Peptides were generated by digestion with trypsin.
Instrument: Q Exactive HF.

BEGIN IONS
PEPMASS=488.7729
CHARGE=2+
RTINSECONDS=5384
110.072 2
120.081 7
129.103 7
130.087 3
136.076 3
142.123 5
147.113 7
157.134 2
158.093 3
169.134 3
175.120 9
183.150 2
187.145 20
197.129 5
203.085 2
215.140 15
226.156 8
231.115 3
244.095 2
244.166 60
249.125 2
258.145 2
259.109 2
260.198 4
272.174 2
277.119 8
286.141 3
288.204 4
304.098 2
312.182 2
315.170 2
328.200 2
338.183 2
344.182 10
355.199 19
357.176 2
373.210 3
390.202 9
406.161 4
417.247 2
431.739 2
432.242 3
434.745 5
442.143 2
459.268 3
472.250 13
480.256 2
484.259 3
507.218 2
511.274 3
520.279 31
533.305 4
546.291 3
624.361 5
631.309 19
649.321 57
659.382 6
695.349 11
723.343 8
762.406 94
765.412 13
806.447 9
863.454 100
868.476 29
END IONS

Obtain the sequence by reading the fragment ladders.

A neutral mass of 975.531 Da follows from the precursor at m/z 488.7729 with charge 2+.

y series, reading in from the C-terminus, initial value water plus a proton (19.018):
y1 147.113: +128.095 = K
y2 244.166: +97.053 = P
y3 373.210: +129.044 = E
y4 520.279: +147.069 = F
y5 649.321: +129.042 = E
y6 762.406: +113.085 = L/I
y7 863.454: +101.048 = T
Gap between the last y ion and the whole peptide (MH+): 113.08 = L/I

The matching peptide is ITIEFEPK; 975.528 Da is its calculated mass. The steps do not tell L from I, so the letters chosen there are not shown by the ladders.

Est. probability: 99%
What each peak is:
120.08: imm F
129.10: y1-H2O
130.09: y1-NH3
147.11: y1
187.15: a2
197.13: b2-H2O
215.14: b2
226.16: y2-H2O
244.17: y2
249.13: int. EF-CO
259.11: int. EF-H2O
277.12: int. EF
344.18: int. TIE
355.20: y3-H2O
373.21: y3
390.20: int. IEF
406.16: int. EFE
480.26: precursor-NH3 2+
520.28: y4
631.31: y5-H2O
649.32: y5
762.41: y6
863.45: y7